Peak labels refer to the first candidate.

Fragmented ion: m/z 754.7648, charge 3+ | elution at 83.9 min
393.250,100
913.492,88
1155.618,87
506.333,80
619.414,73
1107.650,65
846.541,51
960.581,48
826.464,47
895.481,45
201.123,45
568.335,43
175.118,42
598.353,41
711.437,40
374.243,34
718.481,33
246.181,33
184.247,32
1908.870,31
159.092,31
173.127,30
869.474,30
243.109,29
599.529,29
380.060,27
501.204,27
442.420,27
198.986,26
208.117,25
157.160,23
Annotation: [(246.181, "y2 +VK"), (393.250, "y3 +F"), (506.333, "y4 +I"), (619.414, "y5 +I"), (718.481, "y6 +V"), (846.541, "y7 +Q"), (960.581, "y8 +N"), (1107.650, "y9 +F"), (598.353, "b5"), (711.437, "b6 +L"), (826.464, "b7 +D"), (913.492, "b8 +S"), (1155.618, "b10 +LE"), (895.481, "b8-18"), (173.127, "internal SL-28"), (201.123, "internal SL"), (243.109, "internal NQ"), (374.243, "internal IIF")]
Putative peptide: KLNELLDSLEFNQVIIFVK
Probability: 99%
Modifications: none; Mass error: +2.4 ppm; Explained intensity: 71%; Bond coverage: 12 of 18; Source protein: ATP-dependent RNA helicase SUB2 (ASPBRDRAFT_129965, A0A1L9UE91); Observed mass: 2261.273 Da; Residues the ladder does not order: K1-L5, L9-E10, V18-K19

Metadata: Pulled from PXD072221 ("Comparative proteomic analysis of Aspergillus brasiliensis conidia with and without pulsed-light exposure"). The sample was prepared from Aspergillus brasiliensis CBS 101740. Proteins briefly migrated in SDS-PAGE, excised as a single band, cysteines alkylated, trypsin digested; label-free LC-MS/MS on a Q Exactive HF. Sample details: strain: CBS 101740; material: conidia; treatment: untreated control; dose: 0 J/cm2. The proteins had been digested by trypsin. Spectra were acquired on Q Exactive HF.